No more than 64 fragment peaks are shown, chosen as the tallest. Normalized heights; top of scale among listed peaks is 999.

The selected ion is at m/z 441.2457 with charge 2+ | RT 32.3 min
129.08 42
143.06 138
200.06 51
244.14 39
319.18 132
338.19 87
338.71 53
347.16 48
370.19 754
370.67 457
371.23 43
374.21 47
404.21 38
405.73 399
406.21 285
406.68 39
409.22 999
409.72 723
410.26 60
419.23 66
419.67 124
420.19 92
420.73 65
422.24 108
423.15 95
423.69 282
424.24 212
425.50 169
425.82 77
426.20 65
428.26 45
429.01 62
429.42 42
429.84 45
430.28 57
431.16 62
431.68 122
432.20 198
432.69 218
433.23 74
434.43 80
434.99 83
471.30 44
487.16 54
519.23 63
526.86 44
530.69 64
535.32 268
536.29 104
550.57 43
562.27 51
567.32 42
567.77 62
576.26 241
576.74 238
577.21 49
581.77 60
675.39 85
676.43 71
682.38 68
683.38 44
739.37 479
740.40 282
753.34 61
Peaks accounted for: 422.24: y3; 535.32: y4; 682.38: y5; 739.37: y6; 370.19: y6(2+); 405.73: y7(2+); 143.06: b2; 200.06: b3; 347.16: b4; 129.08: y1-H2O; 404.21: y3-H2O; 319.18: a4; 432.20: precursor-H2O(2+); 536.29: y4 13C; 740.40: y6 13C
Proposed peptides:
  AAGFLM[Oxidation]KK	98%
Monoisotopic mass: 880.4841 Da
Share of listed intensity explained: 33%
Backbone bonds with an ion: 5 of 7
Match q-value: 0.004
Measured neutral mass: 880.477 Da

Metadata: Experimental condition: organism: Oryzias latipes; material: whole body. Protease for the digest: trypsin. Fragments were measured at unit resolution, so match them within 0.5 m/z.